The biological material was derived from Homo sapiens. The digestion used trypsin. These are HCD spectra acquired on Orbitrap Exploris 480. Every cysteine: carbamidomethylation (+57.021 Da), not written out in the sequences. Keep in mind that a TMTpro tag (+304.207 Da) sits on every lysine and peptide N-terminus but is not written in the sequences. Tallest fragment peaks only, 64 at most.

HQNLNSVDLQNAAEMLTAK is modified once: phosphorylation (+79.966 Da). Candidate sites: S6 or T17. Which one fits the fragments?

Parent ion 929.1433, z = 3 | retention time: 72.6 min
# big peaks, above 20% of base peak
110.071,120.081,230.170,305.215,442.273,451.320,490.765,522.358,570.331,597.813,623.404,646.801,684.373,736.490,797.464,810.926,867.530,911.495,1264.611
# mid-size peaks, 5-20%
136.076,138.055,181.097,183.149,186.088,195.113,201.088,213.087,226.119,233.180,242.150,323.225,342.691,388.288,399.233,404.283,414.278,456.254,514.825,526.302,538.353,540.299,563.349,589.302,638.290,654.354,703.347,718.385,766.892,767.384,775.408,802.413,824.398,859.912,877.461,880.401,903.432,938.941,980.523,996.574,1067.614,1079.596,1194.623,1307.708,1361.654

Compatible with y3 at 623.404, b8 2+ at 646.801 and y4 at 736.490: S6. Not compatible: T17. The modification sits at S6, so the peptide is HQNLNS[Phospho]VDLQNAAEMLTAK.

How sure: 99%
Peak annotations:
ion	m/z
y1	451.320
y3	623.404
b8-H3PO4 2+	597.813
y2	522.358
y4	736.490
whole tag	305.215
H immonium	110.071
b6-H3PO4 2+	490.765
b8 2+	646.801
b1	442.273
b5	911.495
b4	797.464
b12-H3PO4 2+	810.926
b2	570.331
y5	867.530
b3	684.373
b7-H3PO4	1079.596
y6	996.574
b5 2+	456.254
y7	1067.614
b7-H3PO4 2+	540.299
b6-H3PO4	980.523
b10-H3PO4 2+	718.385
b8-H3PO4	1194.623
b11-H3PO4 2+	775.408
b3 2+	342.691
b9-H3PO4 2+	654.354
b4 2+	399.233
b9 2+	703.347
b12 2+	859.912
b8-NH3 2+	638.290
NA internal	186.088
a1	414.278
AE internal	201.088
b11 2+	824.398
b9-H3PO4	1307.708
LQ internal	242.150